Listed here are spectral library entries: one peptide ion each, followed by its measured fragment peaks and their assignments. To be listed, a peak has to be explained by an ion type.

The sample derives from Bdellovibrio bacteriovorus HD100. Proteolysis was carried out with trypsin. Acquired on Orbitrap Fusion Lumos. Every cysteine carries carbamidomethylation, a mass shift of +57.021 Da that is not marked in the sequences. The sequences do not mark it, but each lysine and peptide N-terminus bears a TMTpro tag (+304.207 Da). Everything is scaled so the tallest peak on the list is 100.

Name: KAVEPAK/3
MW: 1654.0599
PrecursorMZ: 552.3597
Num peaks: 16
305.214 12 cleaved tag
310.209 5 y3++
369.262 13 b1++
404.780 24 b2++
451.320 32 y1
454.315 30 b3++
518.836 53 b4++
522.357 10 y2
602.882 8 b6++
619.410 100 y3
730.442 11 y4-H2O
808.553 6 b2
847.527 11 y5
907.623 11 b3
918.556 19 y6
1036.666 18 b4
Match probability: 0.99

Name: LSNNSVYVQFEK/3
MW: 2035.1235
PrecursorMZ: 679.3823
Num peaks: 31
136.075 60 imm Y
228.133 10 int VQ
235.143 24 int VY-CO
263.138 13 int VY
281.679 7 y2-H2O++
305.214 13 cleaved tag
390.303 5 a1
391.197 7 int YVQ
418.298 35 b1
419.242 23 y4-H2O++
451.319 96 y1
505.330 16 b2
562.351 17 y2-H2O
580.362 81 y2
619.372 37 b3
727.430 91 y3
733.415 34 b4
792.452 9 a5
802.436 67 b5-H2O
820.447 84 b5
837.476 12 y4-H2O
838.462 27 y4-NH3
855.487 41 y4
891.520 19 a6
901.503 22 b6-H2O
919.515 100 b6
954.556 18 y5
1054.580 7 a7
1082.578 35 b7
1117.619 10 y6
1181.640 7 b8
Match probability: 0.99

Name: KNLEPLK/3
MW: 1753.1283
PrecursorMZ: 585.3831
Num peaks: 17
305.214 14 cleaved tag
369.262 10 b1++
426.283 17 b2++
451.319 46 y1
482.825 17 b3++
547.346 65 b4++
564.403 11 y2
579.709 9 prec-NH3+++
595.873 12 b5++
652.412 12 b6++
661.456 100 y3
790.497 17 y4
851.554 4 b2
903.582 4 y5
964.643 7 b3
1017.623 11 y6
1093.682 19 b4
Match probability: 0.90
Lower-ranked matches: KNIEPLK (prob. 0.10)

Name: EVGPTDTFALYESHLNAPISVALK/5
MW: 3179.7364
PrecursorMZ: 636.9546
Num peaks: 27
120.081 11 imm F
280.165 19 int PIS-H2O
282.706 5 y2++
298.176 7 int PIS
305.215 4 cleaved tag
314.134 4 int PTD
371.156 3 int GPTD
434.257 25 b1
451.320 100 y1
533.325 24 b2
564.403 63 y2
590.346 45 b3
788.447 6 b5
821.542 4 y5
903.475 11 b6
973.997 3 b15-H2O++
982.996 4 b15++
986.511 9 b7-H2O
1004.519 7 b7
1031.016 6 b16-H2O++
1040.022 10 b16++
1066.534 13 b17-H2O++
1075.539 19 b17++
1151.593 2 b8
1215.113 3 b20-H2O++
1222.627 3 b9
1335.723 2 b10
Match probability: 0.99